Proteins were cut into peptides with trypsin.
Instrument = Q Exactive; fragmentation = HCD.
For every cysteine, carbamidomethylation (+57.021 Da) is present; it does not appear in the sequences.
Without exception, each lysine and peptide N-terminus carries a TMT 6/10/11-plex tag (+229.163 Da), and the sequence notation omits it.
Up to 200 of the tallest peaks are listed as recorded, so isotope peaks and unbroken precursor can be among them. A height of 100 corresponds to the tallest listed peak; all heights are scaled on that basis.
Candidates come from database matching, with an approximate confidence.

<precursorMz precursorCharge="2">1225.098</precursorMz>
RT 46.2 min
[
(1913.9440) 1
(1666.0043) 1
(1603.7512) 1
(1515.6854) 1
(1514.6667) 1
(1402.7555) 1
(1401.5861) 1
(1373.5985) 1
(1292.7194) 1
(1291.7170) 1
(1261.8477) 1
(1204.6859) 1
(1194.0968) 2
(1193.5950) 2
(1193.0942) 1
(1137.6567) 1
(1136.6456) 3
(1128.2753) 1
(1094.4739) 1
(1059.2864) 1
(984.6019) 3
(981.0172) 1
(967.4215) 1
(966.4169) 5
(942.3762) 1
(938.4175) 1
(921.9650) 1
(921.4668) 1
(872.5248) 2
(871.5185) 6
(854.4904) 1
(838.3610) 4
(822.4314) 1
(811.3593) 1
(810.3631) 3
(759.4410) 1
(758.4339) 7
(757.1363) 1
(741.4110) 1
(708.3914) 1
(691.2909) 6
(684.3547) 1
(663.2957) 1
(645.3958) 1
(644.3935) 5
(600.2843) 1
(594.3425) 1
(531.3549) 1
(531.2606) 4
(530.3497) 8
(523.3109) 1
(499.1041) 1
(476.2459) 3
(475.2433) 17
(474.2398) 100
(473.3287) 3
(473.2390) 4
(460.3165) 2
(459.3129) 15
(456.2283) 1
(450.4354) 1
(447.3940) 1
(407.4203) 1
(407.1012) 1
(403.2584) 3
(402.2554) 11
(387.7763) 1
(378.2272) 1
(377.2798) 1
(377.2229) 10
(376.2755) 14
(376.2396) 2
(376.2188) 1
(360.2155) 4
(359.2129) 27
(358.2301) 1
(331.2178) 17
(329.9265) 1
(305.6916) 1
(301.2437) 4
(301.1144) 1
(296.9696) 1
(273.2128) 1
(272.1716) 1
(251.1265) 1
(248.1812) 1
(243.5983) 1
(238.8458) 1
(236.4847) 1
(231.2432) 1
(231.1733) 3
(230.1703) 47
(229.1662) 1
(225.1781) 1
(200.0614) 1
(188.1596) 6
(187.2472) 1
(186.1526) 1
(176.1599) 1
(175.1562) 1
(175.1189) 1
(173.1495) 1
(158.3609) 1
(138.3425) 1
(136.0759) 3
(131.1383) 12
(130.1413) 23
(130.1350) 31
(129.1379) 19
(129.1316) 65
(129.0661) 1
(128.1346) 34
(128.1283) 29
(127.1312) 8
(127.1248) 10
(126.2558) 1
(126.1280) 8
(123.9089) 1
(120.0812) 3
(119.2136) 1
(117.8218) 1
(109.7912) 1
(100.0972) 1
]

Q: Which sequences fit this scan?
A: EN(deam)GCFQQSGYLLNNAM(ox)K (99%)

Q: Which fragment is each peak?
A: 120.0812 -> imm. F, 126.1280 -> reporter ion, 127.1248 -> reporter ion, 127.1312 -> reporter ion, 128.1283 -> reporter ion, 128.1346 -> reporter ion, 129.1316 -> reporter ion, 129.1379 -> reporter ion, 130.1350 -> reporter ion, 130.1413 -> reporter ion, 131.1383 -> reporter ion, 136.0759 -> imm. Y, 230.1703 -> intact tag, 231.1733 -> intact tag 13C, 331.2178 -> a1+, 359.2129 -> b1+, 360.2155 -> b1+ 13C, 376.2755 -> y1+, 377.2798 -> y1+ 13C, 456.2283 -> b2-H2O+, 459.3129 -> y2-CH4SO+, 460.3165 -> y2-CH4SO+ 13C, 474.2398 -> b2+, 475.2433 -> b2+ 13C, 476.2459 -> b2+ 13C2, 523.3109 -> y2+, 530.3497 -> y3-CH4SO+, 531.2606 -> b3+, 531.3549 -> y3-CH4SO+ 13C, 594.3425 -> y3+, 644.3935 -> y4-CH4SO+, 645.3958 -> y4-CH4SO+ 13C, 663.2957 -> a4+, 691.2909 -> b4+, 708.3914 -> y4+, 758.4339 -> y5-CH4SO+, 759.4410 -> y5-CH4SO+ 13C, 810.3631 -> a5+, 811.3593 -> a5+ 13C, 822.4314 -> y5+, 838.3610 -> b5+, 871.5185 -> y6-CH4SO+, 872.5248 -> y6-CH4SO+ 13C, 938.4175 -> a6+, 966.4169 -> b6+, 967.4215 -> b6+ 13C, 984.6019 -> y7-CH4SO+, 1094.4739 -> b7+, 1193.0942 -> precursor-CH4SO++, 1193.5950 -> precursor-CH4SO++ 13C, 1194.0968 -> precursor-CH4SO++ 13C2, 1204.6859 -> y9-CH4SO+, 1291.7170 -> y10-CH4SO+, 1292.7194 -> y10-CH4SO+ 13C, 1373.5985 -> a10+, 1401.5861 -> b10+, 1514.6667 -> b11+